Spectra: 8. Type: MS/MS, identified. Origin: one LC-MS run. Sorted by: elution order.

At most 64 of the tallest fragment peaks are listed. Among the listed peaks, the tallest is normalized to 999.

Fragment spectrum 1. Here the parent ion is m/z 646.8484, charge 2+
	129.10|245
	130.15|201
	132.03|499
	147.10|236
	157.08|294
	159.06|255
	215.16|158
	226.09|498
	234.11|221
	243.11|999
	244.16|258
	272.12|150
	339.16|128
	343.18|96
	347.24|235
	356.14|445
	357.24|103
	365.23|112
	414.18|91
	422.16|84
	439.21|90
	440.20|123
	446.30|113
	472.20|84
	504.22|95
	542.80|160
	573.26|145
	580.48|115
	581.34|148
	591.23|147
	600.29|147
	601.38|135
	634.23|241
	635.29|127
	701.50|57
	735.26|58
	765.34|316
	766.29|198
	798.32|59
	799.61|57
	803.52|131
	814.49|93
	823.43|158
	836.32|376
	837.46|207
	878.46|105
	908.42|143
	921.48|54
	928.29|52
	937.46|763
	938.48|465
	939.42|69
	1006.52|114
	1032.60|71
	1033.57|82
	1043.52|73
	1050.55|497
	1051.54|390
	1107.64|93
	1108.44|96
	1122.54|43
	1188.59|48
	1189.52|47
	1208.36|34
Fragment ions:
129.10: y(1)-H2O
147.10: y(1)
215.16: a(2)
226.09: b(2)-NH3
234.11: y(2)
243.11: b(2)
339.16: b(3)-NH3
347.24: y(3)
356.14: b(3)
357.24: b(3) iso1
439.21: b(4)-H2O
440.20: b(4)-NH3
446.30: y(4)
634.23: y(6)
635.29: y(6) iso1
765.34: y(7)
766.29: y(7) iso1
836.32: y(8)
837.46: y(8) iso1
928.29: b(9)-H2O
937.46: y(9)
938.48: y(9) iso1
1032.60: y(10)-H2O
1033.57: y(10)-NH3
1050.55: y(10)
1051.54: y(10) iso1
Peptide matches: {"NQLTAMSTVLSK": "99%"}
Precursor mass error: +1.3 ppm
Matched intensity: 61%
Bond coverage: 9 of 11

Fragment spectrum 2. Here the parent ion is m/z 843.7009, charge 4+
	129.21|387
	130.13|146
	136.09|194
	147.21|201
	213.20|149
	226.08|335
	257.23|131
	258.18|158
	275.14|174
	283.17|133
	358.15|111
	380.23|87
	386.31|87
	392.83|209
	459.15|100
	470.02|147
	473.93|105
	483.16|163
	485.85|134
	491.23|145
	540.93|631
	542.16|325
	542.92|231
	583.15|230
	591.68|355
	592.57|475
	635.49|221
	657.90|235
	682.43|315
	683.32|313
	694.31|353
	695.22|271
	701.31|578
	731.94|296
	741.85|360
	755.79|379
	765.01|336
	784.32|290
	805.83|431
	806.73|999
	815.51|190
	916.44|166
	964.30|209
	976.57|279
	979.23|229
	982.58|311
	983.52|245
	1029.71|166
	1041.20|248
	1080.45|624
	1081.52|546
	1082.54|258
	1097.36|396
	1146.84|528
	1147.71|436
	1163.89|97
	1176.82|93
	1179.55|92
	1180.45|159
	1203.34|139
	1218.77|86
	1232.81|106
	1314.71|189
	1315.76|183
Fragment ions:
129.21: b(2)++ or y(1)-H2O
147.21: y(1)
257.23: b(2)
258.18: y(2)-NH3
275.14: y(2)
459.15: y(4)
657.90: y(12)++
701.31: y(6)
815.51: y(7)
916.44: y(8)
979.23: b(19)++
1029.71: b(20)++
1176.82: y(23)++
1314.71: y(12)
1315.76: y(12) iso1
Peptide matches: {"KKPTPIQLNPNPEGTAVNGTPTAETNLEALQK": "90%"}
Precursor mass error: +0.4 ppm
Matched intensity: 19%
Bond coverage: 10 of 31

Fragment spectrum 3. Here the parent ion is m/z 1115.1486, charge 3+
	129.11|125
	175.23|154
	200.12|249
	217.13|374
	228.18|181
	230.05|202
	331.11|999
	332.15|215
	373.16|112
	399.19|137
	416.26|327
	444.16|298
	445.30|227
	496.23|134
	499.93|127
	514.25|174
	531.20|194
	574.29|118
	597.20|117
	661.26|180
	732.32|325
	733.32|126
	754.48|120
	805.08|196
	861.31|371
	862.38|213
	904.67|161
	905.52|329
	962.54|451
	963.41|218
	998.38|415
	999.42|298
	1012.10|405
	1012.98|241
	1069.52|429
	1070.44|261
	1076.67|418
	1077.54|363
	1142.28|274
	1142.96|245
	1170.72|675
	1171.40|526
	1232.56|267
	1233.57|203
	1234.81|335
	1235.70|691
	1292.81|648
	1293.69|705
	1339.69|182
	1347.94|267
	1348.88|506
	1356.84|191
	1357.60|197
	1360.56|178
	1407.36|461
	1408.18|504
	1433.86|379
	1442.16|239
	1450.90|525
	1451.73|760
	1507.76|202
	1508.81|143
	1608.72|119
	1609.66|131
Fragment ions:
175.23: y(1)
217.13: b(2)
228.18: y(2)-H2O
331.11: b(3)
444.16: b(4)
499.93: y(9)++
514.25: b(5)-NH3
531.20: b(5)
574.29: y(5)
661.26: y(6)
732.32: y(7)
733.32: y(7) iso1
754.48: y(13)++
805.08: y(14)++
861.31: y(8)
862.38: y(8) iso1
904.67: y(24)+++ or y(16)++
962.54: y(17)++
998.38: y(9)
999.42: y(9) iso1
1012.10: y(18)++
1069.52: y(10)
1070.44: y(10) iso1
1076.67: y(19)++
1142.28: y(20)++
1170.72: y(21)++
1232.56: y(11)
1233.57: y(11) iso1
1234.81: y(22)++
1292.81: y(23)++
1356.84: y(24)++
1360.56: y(12)
1407.36: y(25)++
1450.90: y(26)++
1608.72: y(14)
1609.66: y(14) iso1
Peptide matches: {"TDNLSTQDEGMEVDAETFQYAHEASEQAAR": "99%"}
Precursor mass error: +0.6 ppm
Matched intensity: 56%
Bond coverage: 23 of 29

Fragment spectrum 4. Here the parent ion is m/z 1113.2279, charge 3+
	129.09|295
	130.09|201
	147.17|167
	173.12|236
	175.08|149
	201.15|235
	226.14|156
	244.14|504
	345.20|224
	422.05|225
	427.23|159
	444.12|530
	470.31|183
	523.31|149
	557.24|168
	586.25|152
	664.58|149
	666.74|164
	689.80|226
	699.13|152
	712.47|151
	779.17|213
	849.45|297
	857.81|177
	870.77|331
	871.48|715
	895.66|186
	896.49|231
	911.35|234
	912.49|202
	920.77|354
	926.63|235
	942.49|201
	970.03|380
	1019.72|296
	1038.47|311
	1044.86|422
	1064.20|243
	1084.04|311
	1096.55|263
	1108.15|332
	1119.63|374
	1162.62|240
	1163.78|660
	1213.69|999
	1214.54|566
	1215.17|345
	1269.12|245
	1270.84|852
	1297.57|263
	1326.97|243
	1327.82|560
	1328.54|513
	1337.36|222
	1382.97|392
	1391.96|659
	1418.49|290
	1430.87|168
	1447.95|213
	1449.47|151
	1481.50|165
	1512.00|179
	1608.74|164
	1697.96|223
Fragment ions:
129.09: y(1)-H2O
147.17: y(1)
173.12: a(2) or y(3)++
201.15: b(2)
345.20: y(3)
427.23: b(4)-NH3 or y(4)-NH3
444.12: b(4) or y(4)
557.24: b(5)
870.77: y(15)++
920.77: y(16)++
970.03: y(17)++
1019.72: y(18)++
1038.47: b(19)-H2O++
1084.04: y(19)++
1119.63: y(20)++
1213.69: y(22)++
1269.12: b(23)++
1382.97: b(25)++
1447.95: y(26)++ or b(26)++
Peptide matches: {"TVNELQNLTSAEVVVPRDQTPDENDEVVVK": "99%"}
Precursor mass error: -2.0 ppm
Matched intensity: 32%
Bond coverage: 13 of 29

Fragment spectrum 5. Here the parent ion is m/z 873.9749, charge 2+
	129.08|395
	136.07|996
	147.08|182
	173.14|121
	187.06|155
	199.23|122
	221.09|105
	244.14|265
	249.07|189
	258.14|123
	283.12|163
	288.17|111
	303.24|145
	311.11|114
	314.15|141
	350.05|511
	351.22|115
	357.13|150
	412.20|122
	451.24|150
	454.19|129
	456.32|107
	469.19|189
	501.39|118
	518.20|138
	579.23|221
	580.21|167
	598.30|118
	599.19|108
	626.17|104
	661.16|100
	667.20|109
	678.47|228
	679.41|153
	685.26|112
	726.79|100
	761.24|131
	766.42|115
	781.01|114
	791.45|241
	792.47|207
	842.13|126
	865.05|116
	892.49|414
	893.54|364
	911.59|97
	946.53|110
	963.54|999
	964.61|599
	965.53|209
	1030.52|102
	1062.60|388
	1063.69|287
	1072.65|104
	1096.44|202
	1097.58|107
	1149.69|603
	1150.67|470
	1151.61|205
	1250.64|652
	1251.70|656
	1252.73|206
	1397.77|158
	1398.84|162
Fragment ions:
129.08: y(1)-H2O
136.07: imm(Y)
147.08: y(1)
187.06: b(2)
303.24: y(2)
350.05: b(3)
351.22: b(3) iso1
469.19: a(4)
579.23: y(4)
598.30: b(5)
667.20: b(6)-H2O
678.47: y(5)
685.26: b(6)
781.01: y(13)++
791.45: y(6)
865.05: prec-H2O++
892.49: y(7)
946.53: y(8)-NH3
963.54: y(8)
964.61: y(8) iso1
1062.60: y(9)
1063.69: y(9) iso1
1149.69: y(10)
1150.67: y(10) iso1
1250.64: y(11)
1397.77: y(12)
1398.84: y(12) iso1
Peptide matches: {"ADYFTSVATIVYLRK": "99%"}
Precursor mass error: +0.0 ppm
Matched intensity: 60%
Bond coverage: 12 of 14

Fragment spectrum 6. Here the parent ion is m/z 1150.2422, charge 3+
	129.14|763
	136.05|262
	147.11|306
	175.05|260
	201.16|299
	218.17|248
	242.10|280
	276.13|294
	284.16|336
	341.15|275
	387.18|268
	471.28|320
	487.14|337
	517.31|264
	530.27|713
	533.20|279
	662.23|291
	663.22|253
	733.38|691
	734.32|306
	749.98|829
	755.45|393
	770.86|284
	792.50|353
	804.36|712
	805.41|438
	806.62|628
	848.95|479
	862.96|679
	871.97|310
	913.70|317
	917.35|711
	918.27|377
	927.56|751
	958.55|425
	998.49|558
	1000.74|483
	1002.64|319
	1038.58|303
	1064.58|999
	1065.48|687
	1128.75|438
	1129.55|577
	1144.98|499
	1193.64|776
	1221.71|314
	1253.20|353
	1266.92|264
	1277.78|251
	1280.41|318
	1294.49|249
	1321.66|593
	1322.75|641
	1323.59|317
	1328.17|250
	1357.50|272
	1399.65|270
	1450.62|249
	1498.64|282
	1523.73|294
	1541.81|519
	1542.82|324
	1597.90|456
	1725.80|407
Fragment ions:
129.14: y(1)-H2O
147.11: y(1)
201.16: y(2)-NH3
218.17: y(2)
530.27: b(4)
662.23: y(7)
733.38: y(8)
734.32: y(8) iso1
749.98: b(13)++
755.45: b(6)
804.36: y(9)
805.41: y(9) iso1
806.62: b(14)++
862.96: y(16)++ or b(15)++
917.35: y(10)
918.27: y(10) iso1
1000.74: b(17)++
1038.58: b(9)
1064.58: y(11)
1065.48: y(11) iso1
1266.92: b(21)++
1321.66: y(13)
1498.64: b(13)
Peptide matches: {"(ac)-MLSRPKPGESEEDLLQFQEQFLAANTSAAAK": "99%"}
Precursor mass error: +2.0 ppm
Matched intensity: 44%
Bond coverage: 14 of 30

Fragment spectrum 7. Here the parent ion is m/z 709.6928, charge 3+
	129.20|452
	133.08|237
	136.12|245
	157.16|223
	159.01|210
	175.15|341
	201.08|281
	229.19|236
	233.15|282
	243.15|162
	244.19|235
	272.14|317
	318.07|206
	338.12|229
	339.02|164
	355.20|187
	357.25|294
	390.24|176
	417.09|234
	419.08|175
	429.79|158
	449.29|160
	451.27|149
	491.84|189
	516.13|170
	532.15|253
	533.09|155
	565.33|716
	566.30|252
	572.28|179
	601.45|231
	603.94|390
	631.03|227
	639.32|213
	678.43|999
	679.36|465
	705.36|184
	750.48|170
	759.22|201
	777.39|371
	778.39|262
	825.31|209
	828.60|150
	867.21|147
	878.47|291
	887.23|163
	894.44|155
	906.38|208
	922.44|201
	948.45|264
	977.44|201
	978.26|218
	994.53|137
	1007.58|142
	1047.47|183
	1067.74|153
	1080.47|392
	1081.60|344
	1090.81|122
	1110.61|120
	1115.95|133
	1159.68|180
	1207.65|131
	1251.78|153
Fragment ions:
129.20: a(2)
136.12: imm(Y)
157.16: b(2) or y(1)-H2O
175.15: y(1)
244.19: a(3)
272.14: b(3)
338.12: y(2)
357.25: a(4)
451.27: y(3)
565.33: y(4)
566.30: y(4) iso1
678.43: y(5)
679.36: y(5) iso1
705.36: y(12)++
777.39: y(6)
878.47: y(7)
948.45: b(9)
1047.47: b(10)
1080.47: y(9)
Peptide matches: {"VGDIFVSDDVSDTVLNIYR": "99%"}
Precursor mass error: +1.6 ppm
Matched intensity: 43%
Bond coverage: 11 of 18

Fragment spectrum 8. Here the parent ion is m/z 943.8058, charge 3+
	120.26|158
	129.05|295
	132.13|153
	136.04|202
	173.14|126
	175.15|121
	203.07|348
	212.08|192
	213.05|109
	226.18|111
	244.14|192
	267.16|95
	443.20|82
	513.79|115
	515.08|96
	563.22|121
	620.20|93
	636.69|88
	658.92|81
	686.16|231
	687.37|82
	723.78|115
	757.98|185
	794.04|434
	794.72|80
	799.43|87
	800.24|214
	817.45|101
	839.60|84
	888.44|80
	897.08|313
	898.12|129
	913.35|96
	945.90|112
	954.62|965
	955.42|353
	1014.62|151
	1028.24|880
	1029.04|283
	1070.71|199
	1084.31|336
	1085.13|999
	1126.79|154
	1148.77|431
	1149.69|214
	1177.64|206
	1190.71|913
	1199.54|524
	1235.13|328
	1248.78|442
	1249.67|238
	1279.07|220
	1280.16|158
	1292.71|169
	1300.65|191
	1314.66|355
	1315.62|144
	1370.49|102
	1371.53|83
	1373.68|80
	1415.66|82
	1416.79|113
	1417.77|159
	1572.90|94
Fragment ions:
120.26: imm(F)
129.05: a(1)
132.13: y(1)
136.04: imm(Y)
203.07: y(2)
513.79: b(9)++
563.22: b(10)++
620.20: b(11)++
636.69: b(16)+++
757.98: b(13)++
839.60: b(14)++
897.08: b(15)++
954.62: b(16)++
1028.24: b(17)++
1084.31: b(18)++
1148.77: b(19)++
1199.54: b(20)++
1248.78: b(21)++
Peptide matches: {"RRDVSQQGVVNFQYDDFIQTVMAI": "99%"}
Precursor mass error: +1.4 ppm
Matched intensity: 39%
Bond coverage: 14 of 23

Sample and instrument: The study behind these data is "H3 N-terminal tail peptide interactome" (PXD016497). Sample organism: Xenopus laevis. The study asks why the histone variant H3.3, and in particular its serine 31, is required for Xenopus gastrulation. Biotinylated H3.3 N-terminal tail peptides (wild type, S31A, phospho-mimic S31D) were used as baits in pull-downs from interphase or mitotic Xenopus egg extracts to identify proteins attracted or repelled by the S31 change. Conditions of this sample: material: egg extract; extract: biotinylated H3.3 N-terminal tail peptide pull-down, streptavidin beads. Enzyme: trypsin. Fragmentation was carried out by HCD, with Orbitrap Fusion as the instrument. The fragment scans are low resolution (about ±0.5 m/z).